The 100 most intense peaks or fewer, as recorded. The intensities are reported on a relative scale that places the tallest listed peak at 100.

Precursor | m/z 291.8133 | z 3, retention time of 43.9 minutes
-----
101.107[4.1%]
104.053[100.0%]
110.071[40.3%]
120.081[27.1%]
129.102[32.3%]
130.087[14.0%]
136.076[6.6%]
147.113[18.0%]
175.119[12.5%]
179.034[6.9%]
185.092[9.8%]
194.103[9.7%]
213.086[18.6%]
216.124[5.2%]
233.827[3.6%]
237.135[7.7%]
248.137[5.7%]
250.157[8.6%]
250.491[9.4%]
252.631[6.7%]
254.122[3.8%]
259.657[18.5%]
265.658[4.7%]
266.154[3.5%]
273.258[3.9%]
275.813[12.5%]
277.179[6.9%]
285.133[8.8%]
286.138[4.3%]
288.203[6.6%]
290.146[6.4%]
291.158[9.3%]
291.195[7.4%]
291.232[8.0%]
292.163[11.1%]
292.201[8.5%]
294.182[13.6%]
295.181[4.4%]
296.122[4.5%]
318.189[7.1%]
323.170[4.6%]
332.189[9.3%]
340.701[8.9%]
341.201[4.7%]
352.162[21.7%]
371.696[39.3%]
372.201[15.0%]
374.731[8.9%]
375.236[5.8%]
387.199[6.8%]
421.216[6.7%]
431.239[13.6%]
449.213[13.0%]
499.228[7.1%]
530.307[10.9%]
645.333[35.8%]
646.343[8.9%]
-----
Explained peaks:
imm. K: 101.107
imm. M: 104.053
imm. H: 110.071
imm. F: 120.081
y1-H2O: 129.102
y1-NH3: 130.087
y1: 147.113
int(PD-CO): 185.092
int(PD): 213.086
y3²⁺: 216.124
int(VH): 237.135
y4²⁺: 265.658
int(HF): 285.133
y2: 294.182
y5²⁺: 323.170
int(DVH): 352.162
y6²⁺: 371.696
y6²⁺+i: 372.201
y3: 431.239
int(PDVH): 449.213
int(DVHF): 499.228
y4: 530.307
y5: 645.333
Peptide: MPDVHFK
ID confidence: 0.99
Molecular formula: C40H60N10O10S
Calculated mass: 872.4215 Da
Mass error: -3.9 ppm
Bonds covered: 6 of 6
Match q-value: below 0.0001
Neutral mass: 872.418 Da

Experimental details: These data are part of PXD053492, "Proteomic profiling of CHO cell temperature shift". Biological source: Cricetulus griseus. Recorded for this sample: strain: CHO-K1 (monoclonal antibody producing); material: cells; medium: SFM-II; treatment: temperature shift to 31 °C. The digesting enzyme was trypsin. Tandem mass spectra were obtained on Orbitrap Eclipse by means of HCD fragmentation.